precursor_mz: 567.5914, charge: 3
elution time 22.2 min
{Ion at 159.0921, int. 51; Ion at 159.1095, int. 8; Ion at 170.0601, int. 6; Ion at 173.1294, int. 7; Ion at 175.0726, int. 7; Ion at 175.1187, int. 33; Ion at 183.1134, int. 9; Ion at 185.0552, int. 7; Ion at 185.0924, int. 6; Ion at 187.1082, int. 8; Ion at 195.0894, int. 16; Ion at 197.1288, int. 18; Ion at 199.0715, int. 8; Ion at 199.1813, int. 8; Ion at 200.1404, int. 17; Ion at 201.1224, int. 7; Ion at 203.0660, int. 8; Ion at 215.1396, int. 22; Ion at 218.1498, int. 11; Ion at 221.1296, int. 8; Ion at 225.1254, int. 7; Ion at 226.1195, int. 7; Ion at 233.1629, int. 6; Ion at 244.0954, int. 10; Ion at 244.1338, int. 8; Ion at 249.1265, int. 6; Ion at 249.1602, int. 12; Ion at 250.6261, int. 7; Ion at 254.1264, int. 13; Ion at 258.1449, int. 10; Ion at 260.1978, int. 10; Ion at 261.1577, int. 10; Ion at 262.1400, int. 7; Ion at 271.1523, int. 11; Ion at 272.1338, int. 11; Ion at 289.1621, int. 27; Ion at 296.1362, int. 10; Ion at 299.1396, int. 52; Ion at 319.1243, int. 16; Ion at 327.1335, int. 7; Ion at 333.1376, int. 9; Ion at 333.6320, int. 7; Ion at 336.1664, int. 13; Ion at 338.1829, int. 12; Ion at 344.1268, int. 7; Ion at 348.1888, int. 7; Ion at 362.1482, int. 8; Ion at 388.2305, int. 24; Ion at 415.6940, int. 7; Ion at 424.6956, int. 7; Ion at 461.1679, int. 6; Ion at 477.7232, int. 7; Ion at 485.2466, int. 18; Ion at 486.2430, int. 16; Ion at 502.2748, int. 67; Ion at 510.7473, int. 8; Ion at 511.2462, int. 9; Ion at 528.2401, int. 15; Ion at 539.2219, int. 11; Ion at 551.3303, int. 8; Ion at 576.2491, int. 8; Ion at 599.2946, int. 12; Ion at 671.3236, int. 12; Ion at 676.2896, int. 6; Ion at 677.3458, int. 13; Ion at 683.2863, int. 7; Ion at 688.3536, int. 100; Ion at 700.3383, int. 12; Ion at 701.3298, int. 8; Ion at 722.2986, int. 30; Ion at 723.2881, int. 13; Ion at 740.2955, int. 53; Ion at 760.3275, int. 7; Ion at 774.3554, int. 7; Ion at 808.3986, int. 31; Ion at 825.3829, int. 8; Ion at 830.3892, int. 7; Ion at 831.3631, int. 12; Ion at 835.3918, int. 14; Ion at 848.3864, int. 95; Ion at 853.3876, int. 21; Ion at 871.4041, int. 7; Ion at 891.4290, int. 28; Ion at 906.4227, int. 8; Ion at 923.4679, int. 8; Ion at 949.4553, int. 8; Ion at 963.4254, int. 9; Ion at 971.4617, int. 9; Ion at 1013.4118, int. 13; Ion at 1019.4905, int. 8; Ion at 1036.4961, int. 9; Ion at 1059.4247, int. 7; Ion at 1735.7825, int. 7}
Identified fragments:
* 159.0921 = imm W
* 175.1187 = y1
* 195.0894 = b2
* 244.0954 = int(NE)
* 258.1449 = int(SGL)
* 271.1523 = y2-18
* 272.1338 = y2-17
* 289.1621 = y2
* 296.1362 = b3
* 333.1376 = b7-18^2
* 333.6320 = b7-17^2
* 336.1664 = y5-17^2
* 388.2305 = y3
* 424.6956 = y6^2
* 485.2466 = y4-17
* 502.2748 = y4
* 539.2219 = b5
* 671.3236 = y5-17
* 688.3536 = y5
* 740.2955 = b8
* 825.3829 = a9
* 831.3631 = y6-17
* 848.3864 = y6
* 853.3876 = b9
* 1013.4118 = b10
Putative peptide: GHTNEGSGLC[Carbamidomethyl]WNVNR (99%)
Calculated mass: 1699.7485 Da
Precursor mass error: +2.3 ppm
Bond coverage: 10 of 14

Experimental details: Conditions of this sample: organism: Plasmodium falciparum; strain: NF54; extract: streptavidin pull-down of biotinylated proteins; method: nanoLC-MS/MS Orbitrap Exploris 480 DDA positive mode. Protein cleavage by trypsin. Fragmentation was done with HCD.